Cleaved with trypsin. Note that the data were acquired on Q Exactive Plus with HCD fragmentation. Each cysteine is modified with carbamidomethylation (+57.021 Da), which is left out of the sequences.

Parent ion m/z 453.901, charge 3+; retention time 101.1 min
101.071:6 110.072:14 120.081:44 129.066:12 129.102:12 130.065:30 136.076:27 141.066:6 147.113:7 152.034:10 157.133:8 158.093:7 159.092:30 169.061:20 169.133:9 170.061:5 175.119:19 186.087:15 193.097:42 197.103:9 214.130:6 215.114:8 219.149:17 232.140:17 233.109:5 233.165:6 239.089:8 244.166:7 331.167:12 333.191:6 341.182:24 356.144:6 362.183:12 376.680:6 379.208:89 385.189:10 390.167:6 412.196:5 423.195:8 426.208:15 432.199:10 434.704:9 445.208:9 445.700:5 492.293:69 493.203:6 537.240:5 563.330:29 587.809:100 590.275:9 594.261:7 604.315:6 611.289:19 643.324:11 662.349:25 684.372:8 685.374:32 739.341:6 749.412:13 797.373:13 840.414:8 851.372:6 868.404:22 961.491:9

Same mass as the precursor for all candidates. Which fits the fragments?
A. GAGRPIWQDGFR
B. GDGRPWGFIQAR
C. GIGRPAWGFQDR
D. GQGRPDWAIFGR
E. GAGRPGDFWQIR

Which one? D, GQGRPDWAIFGR.

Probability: 99%
Ion assignments: 101.07 = imm Q; 120.08 = imm F; 158.09 = a2; 159.09 = imm W; 169.06 = b2-17; 175.12 = y1; 186.09 = b2; 214.13 = y2-18; 215.11 = a3; 232.14 = y2; 362.18 = y3-17; 379.21 = y3; 426.21 = internal-GRPD; 434.70 = b8^2; 492.29 = y4; 563.33 = y5; 587.81 = y10^2; 594.26 = b6-17; 611.29 = b6; 643.32 = y11-17^2; 749.41 = y6; 797.37 = b7; 840.41 = a8; 851.37 = b8-17; 868.40 = b8; 961.49 = y8